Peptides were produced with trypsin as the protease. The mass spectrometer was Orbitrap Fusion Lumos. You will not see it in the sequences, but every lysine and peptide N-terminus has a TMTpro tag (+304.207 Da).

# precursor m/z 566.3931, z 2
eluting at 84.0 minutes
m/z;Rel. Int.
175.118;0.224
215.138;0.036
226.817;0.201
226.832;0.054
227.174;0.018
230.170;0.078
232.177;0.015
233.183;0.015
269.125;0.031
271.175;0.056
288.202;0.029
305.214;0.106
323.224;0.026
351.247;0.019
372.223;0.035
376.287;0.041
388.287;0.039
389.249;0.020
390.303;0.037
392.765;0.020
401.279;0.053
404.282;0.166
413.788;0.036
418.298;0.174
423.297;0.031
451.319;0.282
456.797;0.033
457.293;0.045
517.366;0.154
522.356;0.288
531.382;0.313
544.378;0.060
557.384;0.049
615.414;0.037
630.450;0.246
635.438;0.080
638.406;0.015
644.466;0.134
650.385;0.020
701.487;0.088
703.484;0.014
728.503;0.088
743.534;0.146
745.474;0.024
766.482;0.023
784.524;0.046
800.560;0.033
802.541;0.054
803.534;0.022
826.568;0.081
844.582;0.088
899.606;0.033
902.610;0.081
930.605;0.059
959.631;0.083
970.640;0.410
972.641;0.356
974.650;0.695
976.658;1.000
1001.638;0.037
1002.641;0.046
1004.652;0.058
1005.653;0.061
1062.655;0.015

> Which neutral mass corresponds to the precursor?
Taking the proton mass 1.00728 off the m/z and then multiplying by 2 gives 1130.772 Da.

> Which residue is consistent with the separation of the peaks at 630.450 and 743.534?
Difference 113.084, in line with leucine or isoleucine (L/I) (residue mass 113.084).

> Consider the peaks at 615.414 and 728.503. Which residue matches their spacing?
gap=113.089; residue=leucine or isoleucine (L/I); residue mass=113.084

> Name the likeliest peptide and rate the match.
VILLTLR
Chance of being right: 0.99

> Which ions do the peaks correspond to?
630.450 b3+, 175.118 y1+, 404.282 b1+, 517.366 b2+, 743.534 b4+, 305.214 whole tag, 844.582 b5+, 728.503 y6+, 826.568 b5-H2O+, 271.175 y2-NH3+, 557.384 p-H2O++, 376.287 a1+, 615.414 y5+, 372.223 y3-NH3+, 288.202 y2+, 389.249 y3+
Looks chimeric with: ILIGTQMLAK, 3+, precursor 566.03. Ions: 451.319 y1+, 522.356 y2+, 531.382 b2+, 635.438 y3+, 644.466 b3+, 701.487 b4+, 766.482 y4+